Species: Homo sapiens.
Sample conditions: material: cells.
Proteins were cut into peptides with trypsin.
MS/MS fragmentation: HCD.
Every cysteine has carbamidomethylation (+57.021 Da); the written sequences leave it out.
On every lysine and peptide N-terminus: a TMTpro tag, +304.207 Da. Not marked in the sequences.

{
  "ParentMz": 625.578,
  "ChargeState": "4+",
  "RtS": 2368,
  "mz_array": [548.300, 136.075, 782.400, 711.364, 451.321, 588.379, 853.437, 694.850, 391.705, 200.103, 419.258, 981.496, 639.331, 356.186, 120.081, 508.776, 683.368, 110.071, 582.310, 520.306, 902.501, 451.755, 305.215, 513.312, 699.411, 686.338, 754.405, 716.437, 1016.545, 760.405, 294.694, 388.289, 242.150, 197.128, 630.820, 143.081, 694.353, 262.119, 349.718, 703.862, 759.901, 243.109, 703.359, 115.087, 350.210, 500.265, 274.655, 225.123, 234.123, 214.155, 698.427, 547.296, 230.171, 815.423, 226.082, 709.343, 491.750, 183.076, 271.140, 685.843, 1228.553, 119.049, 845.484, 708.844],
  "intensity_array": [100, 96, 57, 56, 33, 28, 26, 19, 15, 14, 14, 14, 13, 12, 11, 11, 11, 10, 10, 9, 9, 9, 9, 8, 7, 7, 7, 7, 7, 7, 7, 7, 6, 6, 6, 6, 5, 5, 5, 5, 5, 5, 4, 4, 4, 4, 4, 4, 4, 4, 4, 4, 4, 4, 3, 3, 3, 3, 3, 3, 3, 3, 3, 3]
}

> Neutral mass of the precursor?
Take the m/z, subtract 1.00728, multiply what remains by 4, and you get 2498.283 Da.

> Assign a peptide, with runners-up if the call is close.
NEYAAQLQNFNGEQHK - 99%

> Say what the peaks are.
b2 548.30; imm Y 136.08; b4 782.40; b3 711.36; y1 451.32; y2 588.38; b5 853.44; y9-NH3²⁺ 694.85; AQ internal 200.10; b1 419.26; b6 981.50; y8²⁺ 639.33; imm F 120.08; y6²⁺ 508.78; a3 683.37; imm H 110.07; y7²⁺ 582.31; a2 520.31; y5 902.50; y5²⁺ 451.76; cleaved tag 305.22; y3-NH3 699.41; a4 754.41; y3 716.44; y6 1016.55; y10²⁺ 13C 760.41; y2²⁺ 294.69; QL internal 242.15; y8-NH3²⁺ 630.82; AA internal 143.08; y15³⁺ 694.35; NF internal 262.12; y9²⁺ 13C 703.86; y10²⁺ 759.90; QN internal 243.11; y9²⁺ 703.36; AA-CO internal 115.09; y3-NH3²⁺ 350.21; y6-NH3²⁺ 500.27; NF-CO internal 234.12; QL-CO internal 214.16; y3-H2O 698.43; y11-NH3²⁺ 815.42; AAQ internal 271.14; y4 845.48

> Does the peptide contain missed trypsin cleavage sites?
It has none.

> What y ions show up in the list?
y1, y2, y3, y4, y5, y6, y7, y8, y9, y10 and y15.

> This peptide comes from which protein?
Formin-binding protein 1-like (FNBP1L, Q5T0N5), residues 187 to 202.

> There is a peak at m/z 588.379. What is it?
m/z 588.379 corresponds to y2, i.e. the last 2 residues (HK), charge 1+.